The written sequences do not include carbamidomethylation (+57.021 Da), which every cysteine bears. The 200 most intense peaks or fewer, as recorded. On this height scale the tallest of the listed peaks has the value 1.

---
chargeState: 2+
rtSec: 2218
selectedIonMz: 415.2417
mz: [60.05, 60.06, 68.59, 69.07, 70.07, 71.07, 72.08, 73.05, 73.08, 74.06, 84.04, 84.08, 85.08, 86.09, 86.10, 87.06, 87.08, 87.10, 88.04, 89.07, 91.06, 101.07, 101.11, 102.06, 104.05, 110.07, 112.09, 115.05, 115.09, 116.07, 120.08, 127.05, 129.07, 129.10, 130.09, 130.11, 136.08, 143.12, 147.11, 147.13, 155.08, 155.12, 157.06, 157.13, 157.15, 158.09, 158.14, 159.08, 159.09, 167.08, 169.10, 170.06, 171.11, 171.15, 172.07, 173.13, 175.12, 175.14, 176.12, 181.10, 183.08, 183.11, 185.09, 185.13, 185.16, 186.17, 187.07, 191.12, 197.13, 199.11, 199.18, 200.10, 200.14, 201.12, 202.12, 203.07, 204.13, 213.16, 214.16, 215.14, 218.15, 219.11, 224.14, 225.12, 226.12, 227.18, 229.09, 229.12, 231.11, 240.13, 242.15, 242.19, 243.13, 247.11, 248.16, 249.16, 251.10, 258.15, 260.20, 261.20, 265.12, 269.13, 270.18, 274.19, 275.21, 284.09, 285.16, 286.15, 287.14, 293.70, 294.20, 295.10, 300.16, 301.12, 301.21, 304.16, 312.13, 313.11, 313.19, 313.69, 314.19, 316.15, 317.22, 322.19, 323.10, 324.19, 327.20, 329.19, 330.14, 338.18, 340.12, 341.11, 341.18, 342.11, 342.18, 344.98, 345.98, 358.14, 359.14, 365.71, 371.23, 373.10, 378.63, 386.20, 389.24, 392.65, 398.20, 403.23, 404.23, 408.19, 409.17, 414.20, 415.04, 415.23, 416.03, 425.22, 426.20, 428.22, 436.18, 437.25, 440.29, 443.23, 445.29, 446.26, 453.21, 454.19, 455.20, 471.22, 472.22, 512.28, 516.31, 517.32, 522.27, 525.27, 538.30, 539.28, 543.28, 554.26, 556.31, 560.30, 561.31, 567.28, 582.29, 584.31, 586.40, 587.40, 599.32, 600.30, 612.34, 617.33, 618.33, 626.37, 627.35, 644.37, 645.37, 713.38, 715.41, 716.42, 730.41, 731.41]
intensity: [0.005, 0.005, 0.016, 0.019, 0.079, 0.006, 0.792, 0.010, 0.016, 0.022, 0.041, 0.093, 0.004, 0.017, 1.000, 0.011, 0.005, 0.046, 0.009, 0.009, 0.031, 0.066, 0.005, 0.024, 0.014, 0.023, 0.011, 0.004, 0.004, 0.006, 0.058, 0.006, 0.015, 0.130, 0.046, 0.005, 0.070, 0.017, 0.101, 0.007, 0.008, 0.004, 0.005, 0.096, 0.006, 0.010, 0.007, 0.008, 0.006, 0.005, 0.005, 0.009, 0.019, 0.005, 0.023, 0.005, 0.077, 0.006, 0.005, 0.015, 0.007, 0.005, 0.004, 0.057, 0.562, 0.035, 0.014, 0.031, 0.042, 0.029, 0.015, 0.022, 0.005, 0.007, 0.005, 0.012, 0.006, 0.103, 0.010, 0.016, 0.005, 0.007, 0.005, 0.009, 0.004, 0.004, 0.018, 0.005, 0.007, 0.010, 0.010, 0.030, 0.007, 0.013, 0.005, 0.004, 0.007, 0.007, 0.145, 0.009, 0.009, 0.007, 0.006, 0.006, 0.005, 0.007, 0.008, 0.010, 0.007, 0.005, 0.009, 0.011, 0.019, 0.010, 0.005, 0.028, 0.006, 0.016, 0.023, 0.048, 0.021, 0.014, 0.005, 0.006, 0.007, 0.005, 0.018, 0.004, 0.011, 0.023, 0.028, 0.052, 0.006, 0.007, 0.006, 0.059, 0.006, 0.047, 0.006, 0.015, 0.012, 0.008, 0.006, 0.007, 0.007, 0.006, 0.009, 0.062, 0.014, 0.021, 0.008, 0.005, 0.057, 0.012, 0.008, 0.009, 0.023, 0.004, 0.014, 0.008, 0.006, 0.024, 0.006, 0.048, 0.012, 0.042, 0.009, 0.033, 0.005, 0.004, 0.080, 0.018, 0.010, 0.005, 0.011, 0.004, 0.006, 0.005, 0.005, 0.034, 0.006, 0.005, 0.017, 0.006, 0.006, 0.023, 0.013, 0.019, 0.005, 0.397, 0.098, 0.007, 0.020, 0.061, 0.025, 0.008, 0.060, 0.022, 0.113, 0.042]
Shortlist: {"VLGNGELK": "99%"}
Monoisotopic mass: 828.4705 Da
Error: -2.0 ppm
Matched intensity: 64%
Bonds covered: 7 of 7
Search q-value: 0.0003
Protein: Large ribosomal subunit protein uL15 (rplO, D8E042)
Residues: 113-120
Precursor neutral mass: 828.469 Da
Order taken from the database: none
Peak annotations: immonium V 72.08, immonium V 13C 73.08, immonium E-18 84.04, immonium K-17 84.08, immonium K-17 13C 85.08, immonium L/I 86.10, immonium N 87.06, immonium L/I 13C 87.10, immonium K 101.11, immonium E 102.06, y1-18 129.10, y1-17 130.09, y1-18 13C 130.11, int(LG-28) 143.12, y1 147.11, int(GE-28) 159.08, int(LG) 171.11, int(GN) 172.07, a2 185.16, a2 13C 186.17, int(GE) 187.07, b2 213.16, int(EL-28) 215.14, int(EL-18) 225.12, int(GNG) 229.09, a3 242.19, int(EL) 243.13, y2 260.20, y2 13C 261.20, b3 270.18, int(LGN) 285.16, int(GEL) 300.16, int(NGE) 301.12, int(LGNG) 342.18, int(GNGE) 358.14, int(GNGE) 13C 359.14, y7^2+ 365.71, y3-18 371.23, y3 389.24, int(NGEL) 414.20, y4 446.26, y5-17 543.28, y5 560.30, y5 13C 561.31, y6-18 599.32, y6-17 600.30, y6 617.33, y6 13C 618.33, y7-17 713.38, y7 730.41, y7 13C 731.41

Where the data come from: The sample originates from Segatella baroniae B14. Digestion of the proteins employed trypsin. Acquisition details: instrument Q Exactive HF, fragmentation HCD.